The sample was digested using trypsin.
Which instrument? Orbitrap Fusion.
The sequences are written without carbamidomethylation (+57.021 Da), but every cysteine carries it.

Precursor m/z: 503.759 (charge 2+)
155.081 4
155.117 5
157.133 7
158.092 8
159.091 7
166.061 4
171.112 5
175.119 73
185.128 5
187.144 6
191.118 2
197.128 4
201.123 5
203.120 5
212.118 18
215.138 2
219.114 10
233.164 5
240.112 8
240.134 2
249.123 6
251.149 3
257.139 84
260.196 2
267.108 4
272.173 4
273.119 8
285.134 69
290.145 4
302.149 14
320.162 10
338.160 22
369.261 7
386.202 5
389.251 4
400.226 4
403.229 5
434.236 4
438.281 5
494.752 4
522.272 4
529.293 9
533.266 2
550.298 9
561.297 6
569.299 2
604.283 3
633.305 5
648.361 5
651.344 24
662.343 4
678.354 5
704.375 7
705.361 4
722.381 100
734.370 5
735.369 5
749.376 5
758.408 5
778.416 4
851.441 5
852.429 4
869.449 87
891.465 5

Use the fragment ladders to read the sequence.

The precursor ion at m/z 503.759 carries charge 2+, so its neutral mass is 1005.503 Da.

From a start of water plus a proton (19.018), the y ions read from the C-terminal end:
y1 175.119: +156.101 = R
y2 290.145: +115.026 = D
y3 403.229: +113.084 = L/I
y4 550.298: +147.069 = F
y5 651.344: +101.046 = T
y6 722.381: +71.037 = A
y7 869.449: +147.068 = F
MH+ minus the last y ion: 137.06 = H

From the N-terminus, the b series, with one proton (1.007) as its origin:
b2 285.134: +284.127 = a gap (could be F + H, in either order)
b ion 604.283: +319.149 = a gap (could be R + Y, in either order)
Interval from the last b ion to the full peptide (MH+ less H2O): 384.22 = an unread stretch

The matched peptide is HFATFIDR, calculated mass 1005.503 Da. These steps cannot tell L from I.

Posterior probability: 0.99
Labelled peaks: [(158.092, "y1-NH3"), (175.119, "y1"), (249.123, "int(TF)"), (257.139, "a2"), (273.119, "y2-NH3"), (285.134, "b2"), (290.145, "y2"), (302.149, "int(FAT-H2O)"), (320.162, "int(FAT)"), (338.160, "b3-H2O"), (386.202, "y3-NH3"), (403.229, "y3"), (494.752, "precursor-H2O^2"), (533.266, "y4-NH3"), (550.298, "y4"), (604.283, "b5"), (651.344, "y5"), (704.375, "y6-H2O"), (705.361, "y6-NH3"), (722.381, "y6"), (851.441, "y7-H2O"), (852.429, "y7-NH3"), (869.449, "y7")]